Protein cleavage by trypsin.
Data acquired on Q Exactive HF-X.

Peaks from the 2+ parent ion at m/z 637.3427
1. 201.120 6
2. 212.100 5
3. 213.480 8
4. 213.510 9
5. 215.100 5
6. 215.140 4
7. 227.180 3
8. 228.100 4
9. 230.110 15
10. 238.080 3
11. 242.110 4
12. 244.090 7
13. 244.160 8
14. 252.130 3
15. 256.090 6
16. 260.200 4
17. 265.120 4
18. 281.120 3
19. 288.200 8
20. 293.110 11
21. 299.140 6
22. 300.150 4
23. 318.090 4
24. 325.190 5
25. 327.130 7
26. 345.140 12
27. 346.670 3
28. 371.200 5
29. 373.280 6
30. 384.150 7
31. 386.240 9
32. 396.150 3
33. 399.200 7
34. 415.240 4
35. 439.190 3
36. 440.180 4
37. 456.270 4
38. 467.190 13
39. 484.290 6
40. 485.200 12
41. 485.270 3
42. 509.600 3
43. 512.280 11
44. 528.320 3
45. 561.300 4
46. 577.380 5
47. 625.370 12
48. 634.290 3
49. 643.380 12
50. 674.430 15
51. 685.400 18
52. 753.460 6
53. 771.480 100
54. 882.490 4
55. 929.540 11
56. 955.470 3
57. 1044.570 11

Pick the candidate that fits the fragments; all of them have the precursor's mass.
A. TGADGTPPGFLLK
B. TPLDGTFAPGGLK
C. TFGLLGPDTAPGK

A
Ion matches (b and y): 10 for A, 1 for B and 0 for C.

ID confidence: 0.99
Explained peaks: y7 at 771.48; y6 at 674.43; b3 at 230.11; int PPGFLL at 625.37; b4 at 345.14; b6-H2O at 485.20; y9 at 929.54; y10 at 1044.57; y7++ at 386.24; int GAD at 244.09; b5-H2O at 384.15; b4-H2O at 327.13; int PPGF at 399.20; y3 at 373.28; y5 at 577.38; b3-H2O at 212.10; y9-H2O++ at 456.27; y2 at 260.20; int PGFLL at 528.32